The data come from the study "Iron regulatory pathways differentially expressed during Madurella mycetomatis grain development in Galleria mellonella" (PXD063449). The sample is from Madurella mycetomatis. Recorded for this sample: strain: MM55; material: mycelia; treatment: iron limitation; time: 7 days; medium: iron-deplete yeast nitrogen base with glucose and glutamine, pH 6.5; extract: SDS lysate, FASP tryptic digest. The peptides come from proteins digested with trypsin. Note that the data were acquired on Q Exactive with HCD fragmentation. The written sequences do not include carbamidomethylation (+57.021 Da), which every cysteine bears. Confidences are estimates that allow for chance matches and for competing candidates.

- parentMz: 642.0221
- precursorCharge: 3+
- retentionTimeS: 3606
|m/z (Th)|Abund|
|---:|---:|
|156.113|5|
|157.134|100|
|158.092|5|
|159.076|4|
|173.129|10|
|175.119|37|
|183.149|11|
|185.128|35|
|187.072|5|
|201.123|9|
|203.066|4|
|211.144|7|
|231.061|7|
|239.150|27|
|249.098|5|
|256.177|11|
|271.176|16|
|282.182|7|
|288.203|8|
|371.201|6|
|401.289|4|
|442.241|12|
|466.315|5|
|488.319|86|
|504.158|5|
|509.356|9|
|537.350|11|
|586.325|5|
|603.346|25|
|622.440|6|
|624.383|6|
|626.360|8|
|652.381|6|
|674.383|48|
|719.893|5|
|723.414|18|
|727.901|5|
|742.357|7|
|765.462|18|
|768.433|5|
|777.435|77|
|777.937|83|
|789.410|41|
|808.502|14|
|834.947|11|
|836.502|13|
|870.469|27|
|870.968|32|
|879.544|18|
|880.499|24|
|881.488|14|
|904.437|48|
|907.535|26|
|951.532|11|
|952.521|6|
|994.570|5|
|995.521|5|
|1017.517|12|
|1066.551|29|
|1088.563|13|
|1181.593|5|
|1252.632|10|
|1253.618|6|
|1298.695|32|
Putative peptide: ALADVRPIAIDDADSIIR, 99%
Formula: C83H142N24O28
Bond coverage: 16 of 17
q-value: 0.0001
Source protein: homocitrate synthase (MMYC01_204791, A0A175W3F7)
Protein's organism: Madurella mycetomatis
Fragment annotation: 175.119 [y1], 288.203 [y2], 401.289 [y3], 488.319 [y4], 603.346 [y5], 674.383 [y6], 789.410 [y7], 904.437 [y8], 1017.517 [y9], 1088.563 [y10], 1298.695 [y12], 727.901 [y13^2], 777.435 [y14^2], 834.947 [y15^2], 870.469 [y16^2], 185.128 [b2], 626.360 [b6], 723.414 [b7], 836.502 [b8], 907.535 [b9], 158.092 [y1-17], 271.176 [y2-17], 586.325 [y5-17], 768.433 [y14-18^2], 157.134 [a2], 808.502 [a8], 879.544 [a9], 159.076 [int. AD-28], 173.129 [int. SI-28], 183.149 [int. PI-28], 187.072 [int. AD], 201.123 [int. SI], 203.066 [int. DS], 211.144 [int. PI], 231.061 [int. DD], 256.177 [int. VR], 282.182 [int. PIA], 371.201 [int. DVR], 442.241 [int. ADVR], 466.315 [int. VRPI], 777.937 [y14^2+i], 870.968 [y16^2+i]